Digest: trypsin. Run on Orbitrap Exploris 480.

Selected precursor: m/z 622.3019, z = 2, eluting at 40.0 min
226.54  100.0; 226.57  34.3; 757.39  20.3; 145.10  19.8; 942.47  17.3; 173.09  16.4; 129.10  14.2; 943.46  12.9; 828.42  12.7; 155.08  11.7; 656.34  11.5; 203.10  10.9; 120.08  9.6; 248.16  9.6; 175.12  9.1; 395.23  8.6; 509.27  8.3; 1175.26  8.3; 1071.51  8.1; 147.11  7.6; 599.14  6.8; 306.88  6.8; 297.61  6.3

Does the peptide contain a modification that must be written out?
No reportable modification.

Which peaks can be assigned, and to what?
757.39 → y6
145.10 → a2
942.47 → y8
173.09 → b2
129.10 → y1-18
828.42 → y7
155.08 → b2-18
656.34 → y5
120.08 → imm F
248.16 → y2
395.23 → y3
509.27 → y4
1071.51 → y9
147.11 → y1

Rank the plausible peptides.
1. ATENATFNFTK (0.99)